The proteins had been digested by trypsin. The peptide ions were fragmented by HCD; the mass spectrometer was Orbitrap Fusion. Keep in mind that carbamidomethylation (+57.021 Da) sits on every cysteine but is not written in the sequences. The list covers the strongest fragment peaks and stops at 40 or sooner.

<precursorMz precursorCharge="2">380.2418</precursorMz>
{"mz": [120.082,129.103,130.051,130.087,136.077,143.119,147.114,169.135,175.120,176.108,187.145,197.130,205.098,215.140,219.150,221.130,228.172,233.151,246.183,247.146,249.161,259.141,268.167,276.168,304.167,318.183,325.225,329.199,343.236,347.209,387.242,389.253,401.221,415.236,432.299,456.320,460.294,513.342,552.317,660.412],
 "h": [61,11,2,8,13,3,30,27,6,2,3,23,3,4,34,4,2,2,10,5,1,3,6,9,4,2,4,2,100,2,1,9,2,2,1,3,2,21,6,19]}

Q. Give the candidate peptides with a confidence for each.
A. VFGIPVK, 99%

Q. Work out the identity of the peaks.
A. {"y(3)": 343.236, "immonium F": 120.082, "a(2)": 219.150, "y(1)": 147.114, "PV-CO internal": 169.135, "PV internal": 197.130, "y(5)": 513.342, "y(6)": 660.412, "y(1)-H2O": 129.103, "y(2)": 246.183, "y(1)-NH3": 130.087, "GIP internal": 268.167, "b(2)": 247.146, "y(3)-H2O": 325.225, "b(3)": 304.167, "y(4)": 456.320, "FG internal": 205.098, "FGI internal": 318.183, "FGIP internal": 415.236, "y(2)-H2O": 228.172}

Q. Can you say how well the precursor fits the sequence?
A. The deviation from the calculated m/z of 380.2418 is 0.0 ppm.

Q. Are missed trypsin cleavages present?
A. None.

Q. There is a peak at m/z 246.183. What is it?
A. m/z 246.183 = y(2); the last 2 residues (VK), charge 1+.

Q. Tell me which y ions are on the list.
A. y1, y2, y3, y4, y5 and y6.